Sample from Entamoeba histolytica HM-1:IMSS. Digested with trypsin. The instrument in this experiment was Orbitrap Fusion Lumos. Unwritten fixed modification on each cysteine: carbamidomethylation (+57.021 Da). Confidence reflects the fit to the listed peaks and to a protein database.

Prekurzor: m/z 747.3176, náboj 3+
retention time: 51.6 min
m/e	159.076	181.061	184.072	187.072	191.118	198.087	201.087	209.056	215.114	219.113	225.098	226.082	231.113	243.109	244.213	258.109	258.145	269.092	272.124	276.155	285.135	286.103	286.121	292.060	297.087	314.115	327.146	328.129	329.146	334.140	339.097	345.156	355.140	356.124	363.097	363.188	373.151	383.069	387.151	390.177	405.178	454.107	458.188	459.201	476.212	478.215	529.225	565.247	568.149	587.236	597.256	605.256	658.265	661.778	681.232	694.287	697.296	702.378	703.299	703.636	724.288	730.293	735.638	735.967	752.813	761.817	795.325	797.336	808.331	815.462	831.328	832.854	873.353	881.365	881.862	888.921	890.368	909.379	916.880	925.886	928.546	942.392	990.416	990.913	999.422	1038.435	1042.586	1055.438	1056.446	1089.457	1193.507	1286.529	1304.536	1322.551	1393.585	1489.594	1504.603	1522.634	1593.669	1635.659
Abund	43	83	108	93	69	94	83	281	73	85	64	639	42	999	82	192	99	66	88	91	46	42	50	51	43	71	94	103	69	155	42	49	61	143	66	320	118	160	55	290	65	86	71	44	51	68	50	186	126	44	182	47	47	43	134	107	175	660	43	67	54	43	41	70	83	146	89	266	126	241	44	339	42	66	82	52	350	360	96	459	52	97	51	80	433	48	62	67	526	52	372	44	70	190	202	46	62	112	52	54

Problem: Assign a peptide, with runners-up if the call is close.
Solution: NQFADAAEAEHFTNESDSEK
Confidence: 0.99

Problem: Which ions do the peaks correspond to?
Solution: 159.076 -> internal AD-CO, 187.072 -> internal AD, 191.118 -> internal FA-CO, 201.087 -> internal AE, 215.114 -> a2, 219.113 -> internal FA, 225.098 -> b2-H2O, 226.082 -> b2-NH3, 243.109 -> b2, 258.109 -> internal ADA, 258.145 -> y2-H2O, 272.124 -> internal AAE, 276.155 -> y2, 285.135 -> internal HF, 329.146 -> internal ADAA, 334.140 -> internal FAD, 363.188 -> y3, 373.151 -> b3-NH3, 387.151 -> internal DAAE, 390.177 -> b3, 405.178 -> internal FADA, 478.215 -> y4, 565.247 -> y5, 597.256 -> y10²⁺, 661.778 -> y11²⁺, 694.287 -> y6, 697.296 -> y12²⁺, 752.813 -> y13-H2O²⁺, 761.817 -> y13²⁺, 797.336 -> y14²⁺, 808.331 -> y7, 832.854 -> y15²⁺, 873.353 -> b16-NH3²⁺, 881.365 -> y16-H2O²⁺, 881.862 -> b16²⁺, 890.368 -> y16²⁺, 909.379 -> y8, 916.880 -> y17-H2O²⁺, 925.886 -> y17²⁺, 990.416 -> y18-H2O²⁺, 990.913 -> y18-NH3²⁺, 999.422 -> y18²⁺, 1038.435 -> y9-H2O, 1056.446 -> y9, 1193.507 -> y10, 1304.536 -> y11-H2O, 1322.551 -> y11, 1393.585 -> y12, 1522.634 -> y13, 1593.669 -> y14

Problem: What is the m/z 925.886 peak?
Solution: It is y17²⁺ at m/z 925.886: the last 17 residues (ADAAEAEHFTNESDSEK), charge 2+.

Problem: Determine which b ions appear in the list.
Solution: b2, b3 and b16.

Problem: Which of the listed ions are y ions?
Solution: y2, y3, y4, y5, y6, y7, y8, y9, y10, y11, y12, y13, y14, y15, y16, y17 and y18.